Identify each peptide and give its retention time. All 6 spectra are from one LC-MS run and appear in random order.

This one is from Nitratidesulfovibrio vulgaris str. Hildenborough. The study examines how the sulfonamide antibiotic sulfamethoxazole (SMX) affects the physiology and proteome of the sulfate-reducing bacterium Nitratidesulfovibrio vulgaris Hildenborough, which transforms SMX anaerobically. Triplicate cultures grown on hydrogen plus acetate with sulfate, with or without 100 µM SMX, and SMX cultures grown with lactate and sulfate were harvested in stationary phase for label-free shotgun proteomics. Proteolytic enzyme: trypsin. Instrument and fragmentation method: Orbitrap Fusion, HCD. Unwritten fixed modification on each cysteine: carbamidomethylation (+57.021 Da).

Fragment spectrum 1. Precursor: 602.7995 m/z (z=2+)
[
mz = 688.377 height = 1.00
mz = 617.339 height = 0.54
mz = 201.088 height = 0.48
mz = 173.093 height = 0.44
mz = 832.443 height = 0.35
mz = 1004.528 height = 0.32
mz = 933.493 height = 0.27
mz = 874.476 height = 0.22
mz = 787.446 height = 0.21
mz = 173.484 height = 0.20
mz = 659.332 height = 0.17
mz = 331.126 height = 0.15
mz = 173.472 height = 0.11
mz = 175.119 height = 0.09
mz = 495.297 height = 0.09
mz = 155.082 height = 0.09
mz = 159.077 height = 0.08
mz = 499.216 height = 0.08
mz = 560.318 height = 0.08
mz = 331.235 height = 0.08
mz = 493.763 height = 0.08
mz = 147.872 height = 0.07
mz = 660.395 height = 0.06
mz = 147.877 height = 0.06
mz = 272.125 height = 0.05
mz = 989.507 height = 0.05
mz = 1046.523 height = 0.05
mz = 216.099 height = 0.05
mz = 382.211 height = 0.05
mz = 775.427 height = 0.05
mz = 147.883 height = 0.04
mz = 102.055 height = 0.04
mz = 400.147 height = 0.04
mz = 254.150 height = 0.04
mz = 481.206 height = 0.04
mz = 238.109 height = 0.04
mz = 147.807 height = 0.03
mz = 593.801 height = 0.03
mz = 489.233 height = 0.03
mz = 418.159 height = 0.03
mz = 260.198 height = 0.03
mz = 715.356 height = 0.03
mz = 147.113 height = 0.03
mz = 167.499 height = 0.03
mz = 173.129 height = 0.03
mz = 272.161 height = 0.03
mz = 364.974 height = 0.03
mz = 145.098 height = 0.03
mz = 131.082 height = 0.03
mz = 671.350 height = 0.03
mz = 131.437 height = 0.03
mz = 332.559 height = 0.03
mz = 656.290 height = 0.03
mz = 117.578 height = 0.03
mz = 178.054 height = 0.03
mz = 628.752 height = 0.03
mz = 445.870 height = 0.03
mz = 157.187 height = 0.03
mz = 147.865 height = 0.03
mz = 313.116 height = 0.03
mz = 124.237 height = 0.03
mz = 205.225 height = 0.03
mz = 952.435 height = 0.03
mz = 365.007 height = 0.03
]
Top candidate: TGGDSVAGGTINR 0.99
Ions assigned: 131.08 -> a2; 159.08 -> b2; 175.12 -> y1; 216.10 -> b3; 254.15 -> internal GTI-H2O; 272.16 -> internal GTI; 313.12 -> b4-H2O; 331.13 -> b4; 400.15 -> b5-H2O; 418.16 -> b5; 499.22 -> b6-H2O; 560.32 -> y5; 593.80 -> precursor-H2O++; 617.34 -> y6; 671.35 -> y7-NH3; 688.38 -> y7; 787.45 -> y8; 874.48 -> y9; 989.51 -> y10; 1046.52 -> y11
Probably co-isolated: AEATGDESIAIK [z=2] - 147.11 -> y1; 201.09 -> b2; 260.20 -> y2; 272.13 -> b3; 331.24 -> y3; 660.40 -> y6; 775.43 -> y7; 832.44 -> y8; 933.49 -> y9; 1004.53 -> y10
Retention time: 25.8 min

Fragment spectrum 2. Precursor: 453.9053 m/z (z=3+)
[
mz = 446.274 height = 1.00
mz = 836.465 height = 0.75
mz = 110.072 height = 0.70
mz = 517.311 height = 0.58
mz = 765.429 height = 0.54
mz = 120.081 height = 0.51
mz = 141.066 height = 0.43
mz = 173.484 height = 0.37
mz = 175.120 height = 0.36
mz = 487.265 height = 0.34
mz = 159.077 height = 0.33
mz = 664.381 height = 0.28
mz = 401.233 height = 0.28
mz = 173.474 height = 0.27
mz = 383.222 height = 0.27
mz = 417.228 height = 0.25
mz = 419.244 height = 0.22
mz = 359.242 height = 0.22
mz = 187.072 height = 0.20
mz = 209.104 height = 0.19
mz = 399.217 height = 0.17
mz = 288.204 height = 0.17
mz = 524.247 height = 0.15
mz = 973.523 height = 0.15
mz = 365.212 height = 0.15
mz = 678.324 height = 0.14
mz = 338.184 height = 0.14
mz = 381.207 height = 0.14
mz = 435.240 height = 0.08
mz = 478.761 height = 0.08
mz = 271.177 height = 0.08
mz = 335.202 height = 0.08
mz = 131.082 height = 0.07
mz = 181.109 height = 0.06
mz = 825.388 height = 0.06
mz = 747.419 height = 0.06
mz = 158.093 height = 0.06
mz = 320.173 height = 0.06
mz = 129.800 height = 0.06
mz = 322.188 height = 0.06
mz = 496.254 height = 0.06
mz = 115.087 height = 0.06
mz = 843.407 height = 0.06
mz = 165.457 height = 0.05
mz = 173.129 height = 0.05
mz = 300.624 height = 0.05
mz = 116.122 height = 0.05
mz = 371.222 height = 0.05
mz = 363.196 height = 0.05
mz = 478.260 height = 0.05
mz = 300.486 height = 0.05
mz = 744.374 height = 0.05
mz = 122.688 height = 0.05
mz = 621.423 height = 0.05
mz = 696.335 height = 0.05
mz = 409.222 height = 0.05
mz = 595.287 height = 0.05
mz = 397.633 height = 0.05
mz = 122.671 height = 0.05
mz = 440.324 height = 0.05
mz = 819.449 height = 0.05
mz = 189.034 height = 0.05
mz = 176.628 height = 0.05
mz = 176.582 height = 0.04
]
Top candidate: ADSIHATFASALR 0.99
Ions assigned: 110.07 -> immonium H; 120.08 -> immonium F; 158.09 -> y1-NH3; 159.08 -> a2; 175.12 -> y1; 181.11 -> internal HA-CO; 187.07 -> b2; 209.10 -> internal HA; 271.18 -> y2-NH3; 288.20 -> y2; 320.17 -> internal SIH-H2O; 322.19 -> internal IHA; 338.18 -> internal SIH; 359.24 -> y3; 383.22 -> y7++; 409.22 -> internal SIHA; 446.27 -> y4; 478.26 -> y9-H2O++; 487.27 -> y9++; 496.25 -> a5; 517.31 -> y5; 524.25 -> b5; 595.29 -> b6; 664.38 -> y6; 678.32 -> b7-H2O; 696.34 -> b7; 747.42 -> y7-H2O; 765.43 -> y7; 825.39 -> b8-H2O; 836.47 -> y8; 843.41 -> b8; 973.52 -> y9
Retention time: 82.9 min

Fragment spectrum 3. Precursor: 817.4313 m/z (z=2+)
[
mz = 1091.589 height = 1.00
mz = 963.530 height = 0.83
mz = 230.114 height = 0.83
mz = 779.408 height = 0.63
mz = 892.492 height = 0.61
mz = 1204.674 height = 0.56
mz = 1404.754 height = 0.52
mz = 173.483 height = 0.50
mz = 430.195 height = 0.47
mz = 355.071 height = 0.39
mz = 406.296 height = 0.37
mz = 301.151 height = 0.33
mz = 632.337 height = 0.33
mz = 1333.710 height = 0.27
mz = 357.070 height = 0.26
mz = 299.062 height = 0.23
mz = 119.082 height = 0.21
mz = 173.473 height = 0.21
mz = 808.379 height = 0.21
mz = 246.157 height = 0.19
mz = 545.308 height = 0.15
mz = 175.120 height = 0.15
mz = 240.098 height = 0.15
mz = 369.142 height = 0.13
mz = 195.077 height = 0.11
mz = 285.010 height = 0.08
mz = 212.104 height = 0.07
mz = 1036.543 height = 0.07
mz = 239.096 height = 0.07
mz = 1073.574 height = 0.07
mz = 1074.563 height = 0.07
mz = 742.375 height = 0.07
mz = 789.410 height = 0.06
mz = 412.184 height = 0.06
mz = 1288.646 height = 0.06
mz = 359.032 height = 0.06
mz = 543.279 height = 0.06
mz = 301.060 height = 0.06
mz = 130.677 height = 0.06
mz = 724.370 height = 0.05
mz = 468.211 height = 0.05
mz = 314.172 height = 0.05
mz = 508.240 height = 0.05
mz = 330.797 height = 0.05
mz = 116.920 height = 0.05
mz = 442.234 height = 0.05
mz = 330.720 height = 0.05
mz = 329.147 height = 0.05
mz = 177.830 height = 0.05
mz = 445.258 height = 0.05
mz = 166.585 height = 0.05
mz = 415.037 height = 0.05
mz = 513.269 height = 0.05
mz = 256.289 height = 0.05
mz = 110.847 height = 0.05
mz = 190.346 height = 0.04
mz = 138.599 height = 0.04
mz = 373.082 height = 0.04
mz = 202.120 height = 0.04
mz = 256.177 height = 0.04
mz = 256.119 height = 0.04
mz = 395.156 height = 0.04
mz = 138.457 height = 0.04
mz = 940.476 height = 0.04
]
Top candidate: TQAEIQALFSGLEAR 0.99
Ions assigned: 175.12 -> y1; 202.12 -> a2; 212.10 -> b2-H2O; 230.11 -> b2; 246.16 -> y2; 301.15 -> b3; 314.17 -> internal AEI; 329.15 -> internal QAE; 412.18 -> b4-H2O; 430.20 -> b4; 442.23 -> internal QAEI; 543.28 -> b5; 545.31 -> y5; 632.34 -> y6; 724.37 -> b7-H2O; 742.38 -> b7; 779.41 -> y7; 892.49 -> y8; 963.53 -> y9; 1073.57 -> y10-H2O; 1074.56 -> y10-NH3; 1091.59 -> y10; 1204.67 -> y11; 1333.71 -> y12; 1404.75 -> y13
Retention time: 99.0 min

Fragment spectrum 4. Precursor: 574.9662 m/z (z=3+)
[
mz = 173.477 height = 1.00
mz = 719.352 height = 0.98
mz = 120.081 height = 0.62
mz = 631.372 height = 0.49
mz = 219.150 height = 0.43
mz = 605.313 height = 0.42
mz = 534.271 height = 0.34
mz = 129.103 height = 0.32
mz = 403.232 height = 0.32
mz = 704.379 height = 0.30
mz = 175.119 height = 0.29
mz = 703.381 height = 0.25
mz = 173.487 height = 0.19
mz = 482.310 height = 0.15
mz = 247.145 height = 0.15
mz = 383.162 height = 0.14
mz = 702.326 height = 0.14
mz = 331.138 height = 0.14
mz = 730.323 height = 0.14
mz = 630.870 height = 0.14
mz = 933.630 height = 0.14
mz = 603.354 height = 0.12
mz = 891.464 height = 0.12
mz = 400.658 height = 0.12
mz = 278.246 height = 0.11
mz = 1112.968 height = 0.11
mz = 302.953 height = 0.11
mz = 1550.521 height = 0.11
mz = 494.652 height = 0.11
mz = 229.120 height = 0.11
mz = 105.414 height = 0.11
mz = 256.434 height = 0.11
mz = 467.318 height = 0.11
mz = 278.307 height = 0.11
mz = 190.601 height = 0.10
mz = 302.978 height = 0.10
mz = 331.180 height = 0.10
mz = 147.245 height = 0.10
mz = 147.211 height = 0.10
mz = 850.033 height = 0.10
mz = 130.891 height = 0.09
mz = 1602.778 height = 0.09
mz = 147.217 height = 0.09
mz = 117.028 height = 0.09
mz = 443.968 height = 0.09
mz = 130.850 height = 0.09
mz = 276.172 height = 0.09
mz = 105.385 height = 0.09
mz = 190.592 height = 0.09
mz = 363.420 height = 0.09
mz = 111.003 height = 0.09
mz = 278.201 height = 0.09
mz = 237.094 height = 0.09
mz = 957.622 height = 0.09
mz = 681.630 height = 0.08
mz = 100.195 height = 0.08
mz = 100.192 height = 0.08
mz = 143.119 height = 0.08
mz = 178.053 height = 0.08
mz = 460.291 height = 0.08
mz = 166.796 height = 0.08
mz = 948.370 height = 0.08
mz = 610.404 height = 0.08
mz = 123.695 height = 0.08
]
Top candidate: FKDIVSSNINAMLDR 0.99
Ions assigned: 120.08 -> immonium F; 175.12 -> y1; 276.17 -> b2; 403.23 -> y3; 534.27 -> y4; 603.35 -> b5; 605.31 -> y5; 702.33 -> y6-NH3; 719.35 -> y6; 891.46 -> b8
Retention time: 114.8 min

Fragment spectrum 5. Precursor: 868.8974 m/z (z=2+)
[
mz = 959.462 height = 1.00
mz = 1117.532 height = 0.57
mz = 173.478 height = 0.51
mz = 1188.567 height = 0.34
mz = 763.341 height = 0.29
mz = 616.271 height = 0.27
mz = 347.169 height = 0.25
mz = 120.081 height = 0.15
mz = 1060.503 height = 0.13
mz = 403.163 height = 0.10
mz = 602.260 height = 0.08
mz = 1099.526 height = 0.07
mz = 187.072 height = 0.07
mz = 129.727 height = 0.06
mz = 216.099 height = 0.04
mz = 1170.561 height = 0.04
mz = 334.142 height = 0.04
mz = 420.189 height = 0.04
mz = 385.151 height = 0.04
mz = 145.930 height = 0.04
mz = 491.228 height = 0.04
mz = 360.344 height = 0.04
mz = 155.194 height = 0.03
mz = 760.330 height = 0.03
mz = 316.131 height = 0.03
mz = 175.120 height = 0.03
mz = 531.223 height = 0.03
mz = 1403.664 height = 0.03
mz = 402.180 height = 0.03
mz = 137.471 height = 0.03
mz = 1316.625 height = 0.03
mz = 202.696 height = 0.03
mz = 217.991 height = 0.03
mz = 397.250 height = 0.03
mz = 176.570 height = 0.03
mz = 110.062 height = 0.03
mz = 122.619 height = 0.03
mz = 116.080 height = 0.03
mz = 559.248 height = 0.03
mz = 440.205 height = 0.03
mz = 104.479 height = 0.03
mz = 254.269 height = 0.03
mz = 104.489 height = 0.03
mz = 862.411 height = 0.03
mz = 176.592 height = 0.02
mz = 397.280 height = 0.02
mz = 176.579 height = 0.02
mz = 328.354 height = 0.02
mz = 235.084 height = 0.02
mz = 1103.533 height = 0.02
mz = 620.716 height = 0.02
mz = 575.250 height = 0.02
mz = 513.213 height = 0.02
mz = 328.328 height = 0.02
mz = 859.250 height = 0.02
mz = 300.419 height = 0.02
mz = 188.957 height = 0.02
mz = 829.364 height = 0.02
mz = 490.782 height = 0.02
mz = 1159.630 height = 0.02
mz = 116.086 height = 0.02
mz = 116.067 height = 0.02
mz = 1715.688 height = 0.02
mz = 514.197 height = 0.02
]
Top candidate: EGFSQAGTPVFGPDGDR 0.99
Ions assigned: 120.08 -> immonium F; 175.12 -> y1; 187.07 -> b2; 216.10 -> internal SQ; 316.13 -> b3-H2O; 334.14 -> b3; 347.17 -> y3; 403.16 -> b4-H2O; 420.19 -> internal GFSQ; 531.22 -> b5-H2O; 559.25 -> y5; 602.26 -> b6-H2O; 616.27 -> y6; 760.33 -> b8-H2O; 763.34 -> y7; 862.41 -> y8; 959.46 -> y9; 1060.50 -> y10; 1099.53 -> y11-H2O; 1103.53 -> b11-H2O; 1117.53 -> y11; 1170.56 -> y12-H2O; 1188.57 -> y12; 1316.63 -> y13; 1403.66 -> y14
Retention time: 57.4 min

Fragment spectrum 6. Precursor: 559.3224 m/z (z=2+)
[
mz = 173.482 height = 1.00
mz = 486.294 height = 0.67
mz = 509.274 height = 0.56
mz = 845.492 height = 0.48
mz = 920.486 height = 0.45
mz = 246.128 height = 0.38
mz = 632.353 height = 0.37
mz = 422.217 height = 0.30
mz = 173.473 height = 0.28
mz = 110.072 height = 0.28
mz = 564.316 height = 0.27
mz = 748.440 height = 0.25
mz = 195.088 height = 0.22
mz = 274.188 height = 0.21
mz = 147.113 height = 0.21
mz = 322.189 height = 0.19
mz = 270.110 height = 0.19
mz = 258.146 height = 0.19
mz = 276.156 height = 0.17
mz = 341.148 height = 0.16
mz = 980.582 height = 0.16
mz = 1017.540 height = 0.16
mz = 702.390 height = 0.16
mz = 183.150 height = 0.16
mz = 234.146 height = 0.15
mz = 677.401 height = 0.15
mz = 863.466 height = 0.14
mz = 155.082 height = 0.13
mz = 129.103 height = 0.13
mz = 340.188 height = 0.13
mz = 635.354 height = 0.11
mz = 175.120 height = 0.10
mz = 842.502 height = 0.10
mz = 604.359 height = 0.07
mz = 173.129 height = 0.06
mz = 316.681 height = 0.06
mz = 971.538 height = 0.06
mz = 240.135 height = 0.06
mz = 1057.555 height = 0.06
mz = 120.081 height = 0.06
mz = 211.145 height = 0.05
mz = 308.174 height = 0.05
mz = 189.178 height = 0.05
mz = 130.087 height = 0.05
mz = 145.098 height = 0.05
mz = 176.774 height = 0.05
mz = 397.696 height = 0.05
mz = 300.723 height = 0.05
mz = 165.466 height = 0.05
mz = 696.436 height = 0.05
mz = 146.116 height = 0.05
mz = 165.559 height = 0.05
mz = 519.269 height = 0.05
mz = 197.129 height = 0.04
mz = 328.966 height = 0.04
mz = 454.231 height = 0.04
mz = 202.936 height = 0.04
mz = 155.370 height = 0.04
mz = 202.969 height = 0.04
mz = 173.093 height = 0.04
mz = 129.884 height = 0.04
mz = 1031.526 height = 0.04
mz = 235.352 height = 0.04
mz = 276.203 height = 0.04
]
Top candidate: HGLNPIPIEK 0.99
Ions assigned: 110.07 -> immonium H; 129.10 -> y1-H2O; 130.09 -> y1-NH3; 147.11 -> y1; 195.09 -> b2; 258.15 -> y2-H2O; 276.16 -> y2; 308.17 -> b3; 316.68 -> b6++; 340.19 -> internal PIE; 422.22 -> b4; 486.29 -> y4; 519.27 -> b5; 604.36 -> a6; 632.35 -> b6; 696.44 -> y6; 971.54 -> b9; 980.58 -> y9
Probably co-isolated: VPGDALLEFR [z=2] - 175.12 -> y1; 197.13 -> b2; 322.19 -> y2; 564.32 -> y4; 677.40 -> y5; 748.44 -> y6; 863.47 -> y7; 920.49 -> y8; 1017.54 -> y9
Retention time: 82.6 min